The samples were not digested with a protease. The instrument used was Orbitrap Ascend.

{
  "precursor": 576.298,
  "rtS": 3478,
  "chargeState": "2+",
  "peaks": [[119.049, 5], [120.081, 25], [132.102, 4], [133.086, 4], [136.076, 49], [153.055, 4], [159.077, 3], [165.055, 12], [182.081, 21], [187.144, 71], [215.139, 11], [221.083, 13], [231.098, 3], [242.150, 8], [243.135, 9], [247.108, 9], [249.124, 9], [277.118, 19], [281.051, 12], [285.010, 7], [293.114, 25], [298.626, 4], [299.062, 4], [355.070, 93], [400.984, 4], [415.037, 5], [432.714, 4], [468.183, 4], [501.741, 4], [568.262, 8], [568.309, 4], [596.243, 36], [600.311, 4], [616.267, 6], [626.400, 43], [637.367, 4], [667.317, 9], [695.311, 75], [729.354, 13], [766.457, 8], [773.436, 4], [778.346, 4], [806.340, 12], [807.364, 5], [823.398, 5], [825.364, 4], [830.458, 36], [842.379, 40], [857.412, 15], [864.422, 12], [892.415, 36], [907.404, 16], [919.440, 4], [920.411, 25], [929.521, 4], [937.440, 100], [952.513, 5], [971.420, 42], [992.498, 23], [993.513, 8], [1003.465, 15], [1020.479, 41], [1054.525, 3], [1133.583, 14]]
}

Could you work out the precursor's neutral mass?
1150.581 Da [(m/z − 1.00728) × 2].

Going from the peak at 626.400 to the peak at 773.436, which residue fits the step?
The distance between the peaks is 147.036, which fits the residue mass of methionine (M) with oxidation, 147.035.

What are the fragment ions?
132.102 is y1, 626.400 is y5, 773.436 is y6, 830.458 is y7, 993.513 is y8, 159.077 is b2, 907.404 is b8, 766.457 is y7-CH4SO, 929.521 is y8-CH4SO, 1003.465 is b9-NH3, 501.741 is b9-H2O++, 136.076 is immonium Y

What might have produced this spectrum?
TGYGM[Oxidation]PRQIL
Certainty: confident, 99%
Other contenders: none found
Probable co-eluting peptide: TLNDREYQL, 2+, precursor 576.29. Ions: 215.139 is b2, 600.311 is b5, 729.354 is b6, 823.398 is y6, 892.415 is b7, 937.440 is y7, 1020.479 is b8